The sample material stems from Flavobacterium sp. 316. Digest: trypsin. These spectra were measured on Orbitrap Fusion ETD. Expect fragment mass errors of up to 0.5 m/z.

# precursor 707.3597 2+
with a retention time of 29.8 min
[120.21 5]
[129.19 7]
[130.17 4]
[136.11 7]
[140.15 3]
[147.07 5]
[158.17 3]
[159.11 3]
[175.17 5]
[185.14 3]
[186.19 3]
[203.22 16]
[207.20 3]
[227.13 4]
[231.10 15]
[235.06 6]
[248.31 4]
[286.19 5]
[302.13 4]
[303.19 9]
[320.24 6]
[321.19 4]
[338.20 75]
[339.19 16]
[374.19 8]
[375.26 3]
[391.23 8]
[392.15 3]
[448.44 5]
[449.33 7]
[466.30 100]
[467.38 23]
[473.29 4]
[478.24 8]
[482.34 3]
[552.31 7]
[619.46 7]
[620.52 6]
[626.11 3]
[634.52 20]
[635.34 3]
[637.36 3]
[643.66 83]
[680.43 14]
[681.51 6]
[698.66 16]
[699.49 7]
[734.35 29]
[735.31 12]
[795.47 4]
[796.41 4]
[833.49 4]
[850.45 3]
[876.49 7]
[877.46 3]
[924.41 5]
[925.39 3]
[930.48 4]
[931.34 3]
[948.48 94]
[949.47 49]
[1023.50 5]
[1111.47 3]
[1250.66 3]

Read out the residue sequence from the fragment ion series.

Precursor m/z = 707.3597, charge = 2+, neutral mass = 1412.705 Da.

y series from the C-terminal end, starting value H2O + H+ (19.018):
y1 147.07: +128.05 = K/Q
y2 303.19: +156.12 = R
y3 466.30: +163.11 = Y
y5 680.43: +214.13 = a mass that would fit D + V, or L/I + T
y6 795.47: +115.04 = D
y7 924.41: +128.94 = E
y8 1023.50: +99.09 = V
Subtract the last y ion from the whole peptide (MH+): 390.21 = a stretch that the mass alone does not identify

In the b series, reading runs from the N-terminus and begins at a proton (1.007):
b2 235.06: +234.05 = a mass that would fit A + Y, or F + S, or H + P, or M(+15.99) + S
b3 391.23: +156.17 = R
b5 619.46: +228.23 = a mass that would fit D + L/I, or E + V, or M + P, or N + N
b6 734.35: +114.89 = D
b7 833.49: +99.14 = V
b8 948.48: +114.99 = D
b9 1111.47: +162.99 = Y
The last b ion falls 284.23 short of MH+ minus water, which corresponds to a mass that would fit F + H, or H + M(+15.99), or K/Q + R

These steps get as far as <gap 234.05>RVEDVDYR(K/Q), leaving the gaps open.

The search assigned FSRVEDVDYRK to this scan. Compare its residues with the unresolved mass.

- FS: calculated 234.100, observed 234.05
Calculated mass 1412.705 Da; observed 1412.705 Da.

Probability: 0.99
Ion assignments:
m/z 466.30: y3
m/z 948.48: b8
m/z 949.47: b8+i
m/z 734.35: b6
m/z 467.38: y3+i
m/z 634.52: b10²⁺
m/z 698.66: precursor-H2O²⁺
m/z 680.43: y5
m/z 735.31: b6+i
m/z 303.19: y2
m/z 391.23: b3
m/z 374.19: b3-NH3
m/z 136.11: immonium Y
m/z 129.19: y1-H2O
m/z 449.33: y3-NH3
m/z 619.46: b5
m/z 681.51: y5+i
m/z 235.06: b2
m/z 147.07: y1
m/z 286.19: y2-NH3
m/z 1023.50: y8
m/z 924.41: y7
m/z 473.29: b4-NH3
m/z 795.47: y6
m/z 930.48: b8-H2O
m/z 833.49: b7
m/z 207.20: a2
m/z 1111.47: b9
m/z 392.15: b3+i
m/z 925.39: y7+i
m/z 1250.66: b10-NH3
m/z 375.26: b3-NH3+i